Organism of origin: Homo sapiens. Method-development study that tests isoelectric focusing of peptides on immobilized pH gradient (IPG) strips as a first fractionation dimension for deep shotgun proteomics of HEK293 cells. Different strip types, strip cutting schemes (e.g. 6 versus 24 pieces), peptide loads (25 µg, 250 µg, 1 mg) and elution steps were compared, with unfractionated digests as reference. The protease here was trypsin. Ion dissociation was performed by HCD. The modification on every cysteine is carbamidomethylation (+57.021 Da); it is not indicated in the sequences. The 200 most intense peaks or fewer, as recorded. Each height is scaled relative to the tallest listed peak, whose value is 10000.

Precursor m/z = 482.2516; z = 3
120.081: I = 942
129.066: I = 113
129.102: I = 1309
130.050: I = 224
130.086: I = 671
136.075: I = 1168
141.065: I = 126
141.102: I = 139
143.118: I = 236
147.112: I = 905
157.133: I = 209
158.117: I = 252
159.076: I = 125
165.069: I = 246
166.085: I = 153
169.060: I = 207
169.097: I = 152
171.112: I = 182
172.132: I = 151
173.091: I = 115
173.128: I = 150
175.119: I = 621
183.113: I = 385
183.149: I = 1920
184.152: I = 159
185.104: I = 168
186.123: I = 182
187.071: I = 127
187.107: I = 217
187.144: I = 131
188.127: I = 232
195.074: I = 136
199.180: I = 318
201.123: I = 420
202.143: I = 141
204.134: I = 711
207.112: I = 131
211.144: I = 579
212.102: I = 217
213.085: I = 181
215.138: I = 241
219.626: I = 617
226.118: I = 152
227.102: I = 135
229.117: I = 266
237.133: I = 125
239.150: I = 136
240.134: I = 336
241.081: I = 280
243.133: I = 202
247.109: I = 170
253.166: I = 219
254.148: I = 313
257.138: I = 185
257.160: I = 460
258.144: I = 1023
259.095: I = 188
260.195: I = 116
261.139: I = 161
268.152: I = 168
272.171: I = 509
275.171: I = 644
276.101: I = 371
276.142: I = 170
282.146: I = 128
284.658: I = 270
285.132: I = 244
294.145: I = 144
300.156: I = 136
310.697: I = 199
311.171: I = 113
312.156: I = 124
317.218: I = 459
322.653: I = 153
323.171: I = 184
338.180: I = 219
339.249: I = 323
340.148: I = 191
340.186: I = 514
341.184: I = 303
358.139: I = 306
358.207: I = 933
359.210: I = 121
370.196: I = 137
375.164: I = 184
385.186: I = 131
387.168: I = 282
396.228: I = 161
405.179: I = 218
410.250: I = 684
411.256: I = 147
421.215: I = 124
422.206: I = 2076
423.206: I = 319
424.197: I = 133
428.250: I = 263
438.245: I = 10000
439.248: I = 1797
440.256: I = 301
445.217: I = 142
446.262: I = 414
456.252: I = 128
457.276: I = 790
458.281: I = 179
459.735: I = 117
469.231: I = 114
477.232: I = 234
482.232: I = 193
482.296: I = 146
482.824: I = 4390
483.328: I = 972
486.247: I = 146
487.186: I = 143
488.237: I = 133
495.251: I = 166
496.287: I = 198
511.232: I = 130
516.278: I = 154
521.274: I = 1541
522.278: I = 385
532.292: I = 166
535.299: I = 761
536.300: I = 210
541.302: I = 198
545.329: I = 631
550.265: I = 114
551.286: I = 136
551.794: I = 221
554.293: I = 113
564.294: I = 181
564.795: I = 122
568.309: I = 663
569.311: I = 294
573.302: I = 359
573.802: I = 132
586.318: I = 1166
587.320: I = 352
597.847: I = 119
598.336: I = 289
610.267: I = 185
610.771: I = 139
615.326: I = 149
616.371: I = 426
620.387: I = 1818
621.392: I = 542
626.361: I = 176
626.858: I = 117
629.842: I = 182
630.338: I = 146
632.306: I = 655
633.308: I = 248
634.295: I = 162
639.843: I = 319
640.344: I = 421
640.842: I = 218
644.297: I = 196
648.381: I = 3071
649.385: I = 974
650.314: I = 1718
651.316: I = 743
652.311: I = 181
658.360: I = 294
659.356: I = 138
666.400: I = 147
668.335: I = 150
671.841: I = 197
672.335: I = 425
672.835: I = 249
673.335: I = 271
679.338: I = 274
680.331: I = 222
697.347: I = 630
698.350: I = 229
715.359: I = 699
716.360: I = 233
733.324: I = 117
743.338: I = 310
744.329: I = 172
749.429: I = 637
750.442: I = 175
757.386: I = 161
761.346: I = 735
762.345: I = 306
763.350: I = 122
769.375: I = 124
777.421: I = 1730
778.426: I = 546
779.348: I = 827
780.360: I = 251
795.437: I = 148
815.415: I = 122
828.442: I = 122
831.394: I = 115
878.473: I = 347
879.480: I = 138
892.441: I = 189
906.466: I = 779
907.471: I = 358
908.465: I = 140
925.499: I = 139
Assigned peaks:
438.245  b4-H2O
648.381  b6-H2O
422.206  y3
183.149  PL-CO internal
439.248  b4-H2O+i
777.421  b7-H2O
650.314  y5
521.274  y4
129.102  y1-H2O
586.318  y5-CH4SO
258.144  y2-NH3
649.385  b6-H2O+i
358.207  y3-CH4SO
147.112  y1
457.276  y4-CH4SO
906.466  b8-H2O
535.299  b5-H2O
651.316  y5+i
761.346  y6-H2O
715.359  y6-CH4SO
130.086  y1-NH3
632.306  y5-H2O
275.171  y2
219.626  b4-H2O^2
211.144  PL internal
778.426  b7-H2O+i
340.186  PLE internal
257.160  y2-H2O
201.123  EV-CO internal
522.278  y4+i
276.101  M[Oxidation]Q internal
573.302  y9^2
907.471  b8-H2O+i
587.320  y5-CH4SO+i
423.206  y3+i
762.345  y6-H2O+i
658.360  y11^2
229.117  EV internal
633.308  y5-H2O+i
215.138  LE-CO internal
143.118  GL-CO internal
716.360  y6-CH4SO+i
405.179  y3-NH3
536.300  b5-H2O+i
169.060  b2-H2O
243.133  LE internal
496.287  RPLE internal
541.302  y9-CH4SO^2
892.441  y7
171.112  GL internal
629.842  y10^2
564.294  y9-H2O^2
458.281  y4-CH4SO+i
247.109  VM[Oxidation] internal
268.152  b5-H2O^2
495.251  y8^2
261.139  y4^2
184.152  PL-CO internal+i
795.437  b7
630.338  y10^2+i
486.247  y8-H2O^2
925.499  y8-CH4SO
300.156  b3
573.802  y9^2+i
456.252  b4
282.146  b3-H2O
187.071  b2
159.076  a2
763.350  y6-H2O+2i
564.795  y9-H2O^2+i
828.442  y7-CH4SO
359.210  y3-CH4SO+i
597.847  y10-CH4SO^2
469.231  PLEE internal
Proposed peptides: {"EGLRPLEEVM[Oxidation]QK": "very high"}
Molecular formula: C61H105N17O21S
Monoisotopic mass: 1443.7392 Da
Organism: Homo sapiens
Order taken from the database: L6-E7